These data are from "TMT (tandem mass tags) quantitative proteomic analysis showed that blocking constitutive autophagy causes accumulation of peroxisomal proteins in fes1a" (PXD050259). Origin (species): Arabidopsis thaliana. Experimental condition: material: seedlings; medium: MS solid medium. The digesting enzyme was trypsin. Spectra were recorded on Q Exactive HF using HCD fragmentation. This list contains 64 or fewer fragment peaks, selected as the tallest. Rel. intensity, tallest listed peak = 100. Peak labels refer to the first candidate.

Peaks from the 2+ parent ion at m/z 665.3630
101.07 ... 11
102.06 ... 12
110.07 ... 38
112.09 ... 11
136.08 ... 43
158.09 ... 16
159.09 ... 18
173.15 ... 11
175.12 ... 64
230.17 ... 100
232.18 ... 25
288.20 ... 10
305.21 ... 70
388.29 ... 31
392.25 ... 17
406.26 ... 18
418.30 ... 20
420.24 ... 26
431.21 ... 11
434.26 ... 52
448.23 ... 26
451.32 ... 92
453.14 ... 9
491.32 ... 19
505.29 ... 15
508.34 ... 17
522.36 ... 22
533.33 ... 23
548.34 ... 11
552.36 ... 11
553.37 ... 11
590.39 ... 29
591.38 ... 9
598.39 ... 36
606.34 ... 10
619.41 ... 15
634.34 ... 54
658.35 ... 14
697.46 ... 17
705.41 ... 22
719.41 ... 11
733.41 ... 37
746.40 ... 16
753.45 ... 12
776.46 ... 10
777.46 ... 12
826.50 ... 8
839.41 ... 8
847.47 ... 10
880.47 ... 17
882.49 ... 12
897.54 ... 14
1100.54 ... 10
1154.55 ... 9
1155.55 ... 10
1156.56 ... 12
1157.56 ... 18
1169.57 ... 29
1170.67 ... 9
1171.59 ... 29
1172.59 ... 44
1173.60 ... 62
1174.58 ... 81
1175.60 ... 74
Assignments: y(1) +R = 175.12 | y(2) +L = 288.20 | y(3) +C[Carbamidomethyl] = 448.23 | y(6) +VYE = 839.41 | b(1) +[TMTpro]-S = 392.25 | b(2) +V = 491.32 | b(3) +V = 590.39 | b(4) +Y = 753.45 | b(5) +E = 882.49 | y(1)-NH3 = 158.09 | y(3)-NH3 = 431.21 | immonium E = 102.06 | immonium R-NH3 = 112.09 | immonium Y = 136.08 | whole tag = 305.21
Proposed sequence: [TMTpro]-SVVYEC[Carbamidomethyl]LR (confidence 99%)
Modified residues: a TMTpro tag on the N-terminus and carbamidomethylation on C6
Formula: C52[13C]7H97N13[15N]2O17S
Theoretical neutral mass: 1328.7083 Da
Precursor error: +2.4 ppm
Neutral mass: 1328.711 Da
Order not shown by the fragments: none